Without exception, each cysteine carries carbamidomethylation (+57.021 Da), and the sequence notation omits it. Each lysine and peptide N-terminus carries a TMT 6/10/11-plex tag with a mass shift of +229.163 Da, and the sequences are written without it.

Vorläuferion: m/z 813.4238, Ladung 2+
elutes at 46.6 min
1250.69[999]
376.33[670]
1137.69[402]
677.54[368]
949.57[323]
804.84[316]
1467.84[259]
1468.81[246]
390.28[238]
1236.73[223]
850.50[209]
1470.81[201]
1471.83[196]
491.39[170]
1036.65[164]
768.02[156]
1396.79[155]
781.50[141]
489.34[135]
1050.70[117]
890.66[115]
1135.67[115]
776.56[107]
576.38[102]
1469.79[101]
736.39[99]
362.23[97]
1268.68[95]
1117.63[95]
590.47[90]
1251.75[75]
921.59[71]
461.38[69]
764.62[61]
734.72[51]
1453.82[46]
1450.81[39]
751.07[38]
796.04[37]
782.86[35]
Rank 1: CVSCNVSVDK, 0.99
Elemental formula: C61[13C]8H118N16[15N]2O22S2
Precursor mass error: +0.7 ppm
Bonds covered: 9 of 9
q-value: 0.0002
From protein: Protein Mis18-alpha (MIS18A, Q9NYP9)
Protein's organism: Homo sapiens
Order taken from the database: none
Labelled peaks:
1250.69[999] b9
376.33[670] y1
1137.69[402] y8
677.54[368] y4
949.57[323] b6
804.84[316] parent-H2O 2+
1467.84[259] none
1468.81[246] none
390.28[238] b1
1236.73[223] y9
850.50[209] b5
1470.81[201] none
1471.83[196] none
491.39[170] y2
1036.65[164] b7
768.02[156] none
1396.79[155] none
781.50[141] none
489.34[135] b2
1050.70[117] y7
890.66[115] y6
1135.67[115] b8
776.56[107] y5
576.38[102] b3
1469.79[101] none
736.39[99] b4
362.23[97] a1
1268.68[95] none
1117.63[95] b8-H2O
590.47[90] y3
1251.75[75] b9 isotope
921.59[71] a6
461.38[69] a2
764.62[61] none
734.72[51] none
1453.82[46] none
1450.81[39] none
751.07[38] none
796.04[37] none
782.86[35] none

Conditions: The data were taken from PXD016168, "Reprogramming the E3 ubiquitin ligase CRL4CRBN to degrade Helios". Origin (species): Homo sapiens. Experimental condition: run type: fraction series; strain: Jurkat; material: cells; health: T-cell acute lymphoblastic leukemia cell line; time: 4 hours; tmt channels: vehicle (DMSO) x3, ALV1 1 µM, ALV2 1 µM; fraction: 18. The enzyme used for digestion was trypsin. Which instrument and fragmentation? Orbitrap Fusion Lumos and CID. The fragment scans are low resolution (about ±0.5 m/z).